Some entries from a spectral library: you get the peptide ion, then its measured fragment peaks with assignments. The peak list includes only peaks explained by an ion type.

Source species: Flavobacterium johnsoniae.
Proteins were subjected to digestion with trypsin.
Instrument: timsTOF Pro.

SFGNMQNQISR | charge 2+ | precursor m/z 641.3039
207.11:108 = a_2
235.11:51 = b_2
245.13:24 = y_2-NH3
262.15:241 = y_2
292.13:79 = b_3
303.11:42 = int. GNM
319.14:42 = int. FGN
373.20:20 = y_6²⁺
375.24:336 = y_3
378.17:20 = a_4
389.15:86 = b_4-NH3
406.17:103 = b_4
430.21:31 = y_7-NH3²⁺
485.28:22 = y_4-H2O
486.26:40 = y_4-NH3
502.21:23 = int. MQNQ
503.29:254 = y_4
515.25:31 = y_9-H2O²⁺
515.74:52 = y_9-NH3²⁺
519.21:65 = b_5-H2O
520.19:70 = b_5-NH3
537.21:157 = b_5
600.31:104 = y_5-NH3
617.34:763 = y_5
632.31:27 = p-H2O²⁺
647.26:40 = b_6-H2O
648.24:86 = b_6-NH3
665.27:101 = b_6
745.39:911 = y_6
779.31:38 = b_7
859.40:41 = y_7-NH3
876.43:621 = y_7
890.34:42 = b_8-NH3
907.37:57 = b_8
973.46:40 = y_8-NH3
990.48:313 = y_8
1002.43:65 = b_9-H2O
1020.45:24 = b_9
1030.47:115 = y_9-NH3
1047.50:1000 = y_9
1177.55:98 = y_10-NH3
1194.57:183 = y_10
Probability correct: 0.99

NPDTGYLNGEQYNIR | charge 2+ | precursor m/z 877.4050
212.10:37 = b_2
310.10:24 = b_3-NH3
314.13:36 = int. PDT
402.24:113 = y_3
411.15:52 = b_4-NH3
428.18:94 = b_4
468.18:16 = b_5-NH3
485.20:20 = b_5
620.27:84 = a_6
630.25:16 = b_6-H2O
631.24:104 = b_6-NH3
648.26:31 = b_6
693.37:72 = y_5
743.33:32 = b_7-H2O
761.34:146 = b_7
820.38:40 = y_14²⁺
879.44:118 = y_7
993.46:248 = y_8
1089.53:16 = y_9-NH3
1326.64:19 = y_11
1753.81:1000 = p
Probability correct: 0.99

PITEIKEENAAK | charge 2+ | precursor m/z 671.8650
312.19:30 = b_3
403.23:12 = y_4
441.23:41 = b_4
514.25:12 = y_5-H2O
554.32:42 = b_5
566.80:77 = y_10²⁺
643.30:20 = y_6-H2O
661.31:63 = y_6
789.41:43 = y_7
902.49:20 = y_8
940.50:19 = b_8
1031.53:34 = y_9
1132.59:87 = y_10
1196.62:11 = b_11
1245.66:69 = y_11
1342.72:1000 = p
Probability correct: 0.99

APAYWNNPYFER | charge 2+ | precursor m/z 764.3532
332.16:81 = int. PAY
375.20:153 = a_4
403.20:184 = b_4
408.19:46 = int. PYF
589.28:38 = b_5
644.79:60 = y_9²⁺
694.33:33 = y_5-NH3
703.32:35 = b_6
711.35:281 = y_5
817.36:47 = b_7
825.39:309 = y_6
922.40:32 = y_7-NH3
939.43:571 = y_7
1077.48:39 = b_9
1125.51:221 = y_8
1359.62:122 = y_10
1456.67:373 = y_11
1527.71:1000 = p
Probability correct: 0.99